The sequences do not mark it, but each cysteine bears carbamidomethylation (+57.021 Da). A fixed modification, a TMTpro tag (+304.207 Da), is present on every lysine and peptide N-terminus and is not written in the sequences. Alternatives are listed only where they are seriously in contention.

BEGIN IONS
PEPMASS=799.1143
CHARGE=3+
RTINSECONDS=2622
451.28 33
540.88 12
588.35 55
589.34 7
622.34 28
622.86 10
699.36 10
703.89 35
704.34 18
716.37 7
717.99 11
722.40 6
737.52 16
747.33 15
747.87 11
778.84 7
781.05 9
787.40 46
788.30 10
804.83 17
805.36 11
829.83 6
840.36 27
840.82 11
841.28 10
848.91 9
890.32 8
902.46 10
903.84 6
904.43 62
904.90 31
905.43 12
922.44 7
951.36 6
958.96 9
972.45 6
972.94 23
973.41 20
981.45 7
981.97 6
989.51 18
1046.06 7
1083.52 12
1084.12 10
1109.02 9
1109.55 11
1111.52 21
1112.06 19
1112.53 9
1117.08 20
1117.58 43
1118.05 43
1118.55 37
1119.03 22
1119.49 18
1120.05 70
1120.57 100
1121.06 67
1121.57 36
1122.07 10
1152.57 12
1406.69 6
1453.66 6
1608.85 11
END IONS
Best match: KSQQYYSN(+0.98)AQHK (0.98)
Precursor error: +4.1 ppm | Matched intensity: 38% | Bond coverage: 10 of 11 | Observed mass: 2394.321 Da
Peak assignments: y_1 = 451.28, b_4^2 = 540.88, y_2 = 588.35, y_2 isotope = 589.34, b_5^2 = 622.34, y_3-NH3 = 699.36, b_6^2 = 703.89, y_3 = 716.37, y_9^2 = 722.40, b_1 = 737.52, b_7^2 = 747.33, y_4 = 787.40, y_4 isotope = 788.30, b_8^2 = 804.83, y_11^2 = 829.83, b_9^2 = 840.36, y_5 = 902.46, b_10^2 = 904.43, y_6-NH3 = 972.45, b_11^2 = 972.94, y_6 = 989.51, y_7 = 1152.57, b_6 = 1406.69, b_8 = 1608.85

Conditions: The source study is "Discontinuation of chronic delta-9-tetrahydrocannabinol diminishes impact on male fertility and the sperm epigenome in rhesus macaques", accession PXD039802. The sample material stems from Macaca mulatta. Recorded for this sample: run type: fraction series; material: seminal fluid; mixed conditions: pre-THC, moderate THC, heavy THC and post-discontinuation samples plus pooled reference. Digestion: trypsin. These spectra were measured on Orbitrap Fusion. Fragment tolerance: 0.5 m/z.